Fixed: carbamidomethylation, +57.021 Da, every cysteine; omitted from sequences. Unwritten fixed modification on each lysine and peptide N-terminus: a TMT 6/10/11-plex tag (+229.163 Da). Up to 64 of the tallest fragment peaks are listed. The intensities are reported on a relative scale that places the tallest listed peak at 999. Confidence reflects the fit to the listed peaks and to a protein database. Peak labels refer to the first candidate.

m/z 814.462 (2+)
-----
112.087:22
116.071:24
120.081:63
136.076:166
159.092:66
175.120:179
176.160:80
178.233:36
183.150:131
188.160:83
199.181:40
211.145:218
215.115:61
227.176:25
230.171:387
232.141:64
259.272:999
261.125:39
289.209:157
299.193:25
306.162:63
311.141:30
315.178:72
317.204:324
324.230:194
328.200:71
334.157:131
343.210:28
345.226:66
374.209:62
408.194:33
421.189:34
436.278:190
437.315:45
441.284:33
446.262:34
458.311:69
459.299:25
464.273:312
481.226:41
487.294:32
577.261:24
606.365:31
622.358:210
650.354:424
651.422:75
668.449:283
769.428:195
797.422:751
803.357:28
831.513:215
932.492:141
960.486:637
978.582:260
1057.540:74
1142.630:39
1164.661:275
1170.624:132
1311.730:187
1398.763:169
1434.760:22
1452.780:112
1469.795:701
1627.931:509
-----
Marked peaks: y1 +R (175.120), y2 +G (232.141), y3 +L (345.226), y4 +I (458.311), y6 +PI (668.449), y7 +Y (831.513), y8 +F (978.582), y9 +W (1164.661), y10 +F (1311.730), b1 +S (317.204), b2 +F (464.273), b3 +W (650.354), b4 +F (797.422), b5 +Y (960.486), b6 +P (1057.540), b7 +I (1170.624), y2-NH3 (215.115), y3-NH3 (328.200), y4-NH3 (441.284), y6-NH3 (651.422), b2-H2O (446.262), a1 (289.209), a2 (436.278), a3 (622.358), a4 (769.428), a5 (932.492), a7 (1142.630), prec (1627.931), int(PI-CO) (183.150), int(II-CO) (199.181), int(PI) (211.145), int(II) (227.176), int(YP) (261.125), int(FW-CO) (306.162), int(FY) (311.141), int(PII) (324.230), int(FW) (334.157), int(YPI) (374.209), int(FYP) (408.194), int(PIIL) (437.315), int(FWF) (481.226), int(YPII) (487.294), immonium R-NH3 (112.087), immonium F (120.081), immonium Y (136.076), immonium W (159.092), cleaved tag (230.171)
ID: SFWFYPIILGR (very high)
Mods: only the fixed ones
Formula: C80[13C]4H119N16[15N]O16
Theoretical neutral mass: 1626.9125 Da
Explained intensity: 76%
Bond coverage: 10 of 10
Measured neutral mass: 1626.909 Da
Order not fixed by the main ion series: none

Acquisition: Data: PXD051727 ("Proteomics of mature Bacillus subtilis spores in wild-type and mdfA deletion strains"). Organism(s): Bacillus subtilis PY79. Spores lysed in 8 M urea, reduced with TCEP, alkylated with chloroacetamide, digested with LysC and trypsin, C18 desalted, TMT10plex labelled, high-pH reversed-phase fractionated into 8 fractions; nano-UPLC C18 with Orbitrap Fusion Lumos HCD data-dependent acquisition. Sample conditions: strain: PY79; material: mature spores; extract: high pH reversed-phase peptide fraction; fraction: 8. Proteins were cut into peptides with trypsin.